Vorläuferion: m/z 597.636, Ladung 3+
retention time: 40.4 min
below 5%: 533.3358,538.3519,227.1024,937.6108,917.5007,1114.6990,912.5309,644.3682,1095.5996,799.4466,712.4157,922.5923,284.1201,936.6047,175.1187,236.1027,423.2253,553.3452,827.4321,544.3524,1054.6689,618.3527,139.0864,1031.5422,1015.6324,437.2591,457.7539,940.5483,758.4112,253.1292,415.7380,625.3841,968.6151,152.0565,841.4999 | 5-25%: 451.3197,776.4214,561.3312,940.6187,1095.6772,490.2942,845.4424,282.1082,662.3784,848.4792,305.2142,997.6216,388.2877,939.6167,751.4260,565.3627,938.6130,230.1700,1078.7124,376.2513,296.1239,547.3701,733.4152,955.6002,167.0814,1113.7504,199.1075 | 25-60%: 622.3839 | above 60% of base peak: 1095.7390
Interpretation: (+304.21)-ANATNS(+79.97)PEGNK(+304.21), very strong, 99%
Theoretical neutral mass: 1789.8857 Da | Intensity explained: 37% | Cleavages seen: 10 of 10 | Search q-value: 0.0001
Explained peaks:
mz,ion
305.2142,tag ion
376.2513,b1
415.7380,y5-H2O(2+)
451.3197,y1
490.2942,b2
533.3358,a3
561.3312,b3
565.3627,y2
622.3839,y3
644.3682,b4-H2O
662.3784,b4
733.4152,y4-H2O
751.4260,y4
758.4112,b5-H2O
776.4214,b5
845.4424,b6-H3PO4
848.4792,y5
917.5007,y6-H3PO4
1031.5422,y7-H3PO4

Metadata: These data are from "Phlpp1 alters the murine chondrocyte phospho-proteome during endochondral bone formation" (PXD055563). The analysed material came from Mus musculus. Sample conditions: material: chondrocytes; extract: phosphopeptide enriched (Fe-NTA); fraction: 05. Protease for the digest: trypsin. MS instrument: Orbitrap Fusion Lumos.